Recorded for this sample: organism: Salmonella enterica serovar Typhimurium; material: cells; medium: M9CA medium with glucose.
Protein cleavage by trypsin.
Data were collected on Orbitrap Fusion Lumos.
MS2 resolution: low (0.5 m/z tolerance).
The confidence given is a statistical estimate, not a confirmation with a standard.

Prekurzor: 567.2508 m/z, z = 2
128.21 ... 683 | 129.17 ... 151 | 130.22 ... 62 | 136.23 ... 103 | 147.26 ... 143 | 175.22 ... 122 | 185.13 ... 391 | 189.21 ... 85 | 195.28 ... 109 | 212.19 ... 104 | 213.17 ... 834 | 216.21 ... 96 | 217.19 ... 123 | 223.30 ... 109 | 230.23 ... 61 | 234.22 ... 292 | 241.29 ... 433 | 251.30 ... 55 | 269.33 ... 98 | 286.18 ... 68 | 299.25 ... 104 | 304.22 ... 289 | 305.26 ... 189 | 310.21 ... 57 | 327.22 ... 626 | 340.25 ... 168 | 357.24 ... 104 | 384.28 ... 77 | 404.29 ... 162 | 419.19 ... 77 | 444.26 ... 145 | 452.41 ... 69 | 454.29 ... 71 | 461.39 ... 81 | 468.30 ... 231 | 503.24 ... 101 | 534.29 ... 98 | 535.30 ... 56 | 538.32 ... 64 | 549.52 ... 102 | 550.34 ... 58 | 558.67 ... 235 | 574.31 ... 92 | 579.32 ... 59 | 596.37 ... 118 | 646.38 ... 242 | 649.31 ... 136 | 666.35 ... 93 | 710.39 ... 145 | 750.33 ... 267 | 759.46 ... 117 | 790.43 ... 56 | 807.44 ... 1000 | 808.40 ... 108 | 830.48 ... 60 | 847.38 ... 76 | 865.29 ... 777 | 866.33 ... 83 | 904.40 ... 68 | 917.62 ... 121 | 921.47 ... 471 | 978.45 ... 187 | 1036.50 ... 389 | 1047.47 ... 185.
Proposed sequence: (ac)-LLDTDDDER
Confidence in the match: 0.80
Precursor neutral mass: 1132.487 Da
Annotation: [(175.22, "y1"), (304.22, "y2"), (419.19, "y3"), (534.29, "y4"), (649.31, "y5"), (750.33, "y6"), (865.29, "y7"), (978.45, "y8"), (269.33, "b2"), (384.28, "b3"), (830.48, "b7"), (286.18, "y2-H2O"), (847.38, "y7-H2O"), (251.30, "b2-H2O"), (128.21, "a1"), (241.29, "a2"), (866.33, "y7 iso1")]